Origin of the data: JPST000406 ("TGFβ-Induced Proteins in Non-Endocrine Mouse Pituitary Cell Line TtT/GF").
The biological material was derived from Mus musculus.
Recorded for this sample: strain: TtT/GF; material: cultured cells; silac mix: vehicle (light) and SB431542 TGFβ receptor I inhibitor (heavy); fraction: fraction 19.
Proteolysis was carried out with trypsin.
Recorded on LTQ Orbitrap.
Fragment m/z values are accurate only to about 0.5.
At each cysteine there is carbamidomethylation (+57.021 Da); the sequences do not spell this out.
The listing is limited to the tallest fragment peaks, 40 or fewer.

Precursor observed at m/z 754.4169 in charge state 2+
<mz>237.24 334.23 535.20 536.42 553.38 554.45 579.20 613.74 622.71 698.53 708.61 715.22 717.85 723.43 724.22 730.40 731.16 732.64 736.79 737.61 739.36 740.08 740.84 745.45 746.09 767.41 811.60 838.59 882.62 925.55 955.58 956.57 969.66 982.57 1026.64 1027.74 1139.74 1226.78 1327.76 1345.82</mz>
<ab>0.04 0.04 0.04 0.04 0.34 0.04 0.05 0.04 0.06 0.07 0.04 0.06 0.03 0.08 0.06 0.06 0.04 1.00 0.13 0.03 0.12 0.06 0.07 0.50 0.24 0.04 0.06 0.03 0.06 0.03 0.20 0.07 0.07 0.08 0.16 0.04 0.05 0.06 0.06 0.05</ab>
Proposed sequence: TYSLGSALR(+6)PSTSR(+6)
Reliability: 0.90
Competing matches: none close
Modifications: a heavy SILAC label on R9 and a heavy SILAC label on R14
Formula: C51[13C]12H106N20O22
Calculated mass: 1506.8193 Da
Error: -0.0 ppm
Matched intensity: 42%
Backbone bonds with an ion: 2 of 13
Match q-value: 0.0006
Protein: Vimentin (Vim, P20152)
Taxon: Mus musculus
Measured neutral mass: 1506.819 Da
Order not shown by the fragments: T1-R9, P10-S13
Identified fragments:
y5	553.38
b9	955.58
b13	1327.76
y5-H2O	535.20
y6-NH3	698.53
y7-NH3	811.60
y8-NH3	882.62
y9-NH3	969.66
y10-NH3	1026.64
y12-NH3	1226.78
b3-H2O	334.23
a2	237.24
p-H2O++	745.45
y5 M+1	554.45
b9 M+1	956.57
y10-NH3 M+1	1027.74